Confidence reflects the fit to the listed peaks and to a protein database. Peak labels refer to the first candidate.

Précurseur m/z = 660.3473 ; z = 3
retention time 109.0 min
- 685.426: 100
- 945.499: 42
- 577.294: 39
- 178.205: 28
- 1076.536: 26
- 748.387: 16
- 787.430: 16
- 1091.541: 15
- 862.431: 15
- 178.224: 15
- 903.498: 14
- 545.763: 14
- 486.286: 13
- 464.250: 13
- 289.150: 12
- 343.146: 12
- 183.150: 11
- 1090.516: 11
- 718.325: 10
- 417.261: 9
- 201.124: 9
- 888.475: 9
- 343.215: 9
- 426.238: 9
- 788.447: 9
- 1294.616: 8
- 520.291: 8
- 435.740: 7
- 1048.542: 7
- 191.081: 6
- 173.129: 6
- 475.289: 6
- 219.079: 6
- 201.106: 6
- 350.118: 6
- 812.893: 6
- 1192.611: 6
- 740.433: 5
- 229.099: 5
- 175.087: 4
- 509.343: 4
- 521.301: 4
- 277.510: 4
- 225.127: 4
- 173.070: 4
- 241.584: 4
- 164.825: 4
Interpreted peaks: 475.289 is y4 | 685.426 is y6 | 343.215 is y6^2+ | 903.498 is y7 | 1091.541 is y9 | 1192.611 is y10 | 417.261 is b3 | 577.294 is b4 | 289.150 is b4^2+ | 787.430 is b6 | 888.475 is b7 | 945.499 is b8 | 1076.536 is b9 | 1294.616 is b10 | 435.740 is b7-H2O^2+ | 464.250 is b8-H2O^2+ | 1048.542 is a9 | 350.118 is int MW(+31.99) | 426.238 is int PINT | 718.325 is int PLTGMW(+31.99)
Peptide candidates:
1) RFIC(+57.02)PLTGMW(+31.99)PINTLK (90%)
Mass error: +1.6 ppm
Observed mass: 1978.020 Da
Residues the ladder does not order: R1-I3, P5-L6, P11-I12, N13-K16

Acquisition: The sample derives from Macaca mulatta. Sample conditions: material: depleted plasma; health: cortical injury of primary motor cortex; time: 14 days after injury (before second infusion). Proteolysis was carried out with trypsin. Spectra were acquired by HCD fragmentation; the instrument was Orbitrap Fusion Lumos.